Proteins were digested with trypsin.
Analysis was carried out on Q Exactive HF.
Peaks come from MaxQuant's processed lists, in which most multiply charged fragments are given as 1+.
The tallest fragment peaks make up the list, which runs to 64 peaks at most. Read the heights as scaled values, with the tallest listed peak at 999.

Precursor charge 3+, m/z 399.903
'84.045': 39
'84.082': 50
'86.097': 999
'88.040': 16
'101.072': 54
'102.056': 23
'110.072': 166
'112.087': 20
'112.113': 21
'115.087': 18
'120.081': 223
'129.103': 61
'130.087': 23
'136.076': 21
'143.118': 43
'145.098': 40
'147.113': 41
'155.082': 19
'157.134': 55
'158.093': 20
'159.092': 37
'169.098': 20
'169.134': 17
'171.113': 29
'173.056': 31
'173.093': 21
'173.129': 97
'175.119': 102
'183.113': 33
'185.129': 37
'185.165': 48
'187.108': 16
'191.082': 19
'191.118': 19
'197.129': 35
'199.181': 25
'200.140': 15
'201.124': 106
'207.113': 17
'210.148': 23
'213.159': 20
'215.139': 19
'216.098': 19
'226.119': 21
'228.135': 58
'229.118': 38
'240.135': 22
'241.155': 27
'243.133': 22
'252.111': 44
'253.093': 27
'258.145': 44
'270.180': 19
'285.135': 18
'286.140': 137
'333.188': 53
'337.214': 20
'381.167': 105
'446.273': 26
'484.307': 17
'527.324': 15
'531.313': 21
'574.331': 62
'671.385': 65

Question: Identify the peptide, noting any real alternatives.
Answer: TVLNVPGALASR [near certain, 99%]

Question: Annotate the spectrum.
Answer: 175.119 y1, 333.188 y3, 446.273 y4, 574.331 y6, 671.385 y7, 201.124 b2, 527.324 b5, 158.093 y1-NH3, 183.113 b2-H2O, 173.129 a2, 155.082 int(PG), 157.134 int(AL-CO), 169.134 int(VP-CO), 185.129 int(AL), 185.165 int(VL-CO), 197.129 int(VP), 200.140 int(LN-CO), 213.159 int(VL), 226.119 int(PGA), 228.135 int(LN), 86.097 immonium L/I, 112.087 immonium R-NH3

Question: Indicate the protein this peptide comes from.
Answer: Argininosuccinate lyase (argH, A0ABY3ZA43), residues 431 to 442.

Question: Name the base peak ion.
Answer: What appears at m/z 86.097 is immonium L/I, namely the immonium ion of leucine or isoleucine.